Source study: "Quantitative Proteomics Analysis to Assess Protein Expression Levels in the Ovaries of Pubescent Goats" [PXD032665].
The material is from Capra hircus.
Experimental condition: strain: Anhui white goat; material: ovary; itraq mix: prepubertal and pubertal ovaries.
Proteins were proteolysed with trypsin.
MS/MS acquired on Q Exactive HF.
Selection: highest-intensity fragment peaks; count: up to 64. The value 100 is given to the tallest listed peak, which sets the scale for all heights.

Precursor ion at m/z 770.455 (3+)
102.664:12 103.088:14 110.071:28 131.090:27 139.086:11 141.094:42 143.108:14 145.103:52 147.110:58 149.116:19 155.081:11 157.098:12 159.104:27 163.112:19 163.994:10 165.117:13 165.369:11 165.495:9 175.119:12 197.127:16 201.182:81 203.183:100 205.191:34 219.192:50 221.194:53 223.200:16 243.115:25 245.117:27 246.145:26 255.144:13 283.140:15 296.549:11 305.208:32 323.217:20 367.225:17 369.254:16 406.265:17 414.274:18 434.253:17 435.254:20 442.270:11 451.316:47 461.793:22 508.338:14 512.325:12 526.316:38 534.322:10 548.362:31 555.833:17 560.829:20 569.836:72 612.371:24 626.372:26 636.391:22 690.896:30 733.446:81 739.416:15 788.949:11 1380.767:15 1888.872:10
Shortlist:
  (+304.21)-K(+304.21)GQESLEPVPGQK(+304.21) [confident]
Mods: an iTRAQ 8-plex tag on the N-terminus, an iTRAQ 8-plex tag on K1 and an iTRAQ 8-plex tag on K13
Chemical formula: C81[13C]21H173N26[15N]3O30
Calculated mass: 2308.3519 Da
Intensity explained: 30%
Bond coverage: 10 of 12
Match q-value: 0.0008
From protein: Translation initiation factor eIF2B subunit gamma (EIF2B3, A0A452ESI9)
Location: 135-147
Observed mass: 2308.343 Da
Peak labels: 305.208 intact tag, 367.225 y4^2, 369.254 b1^2, 451.316 y1, 461.793 b3^2, 526.316 b4^2, 560.829 b5-H2O^2, 569.836 b5^2, 626.372 b6^2, 636.391 y3, 690.896 b7^2, 733.446 y4, 739.416 b8^2, 788.949 b9^2, 1380.767 b7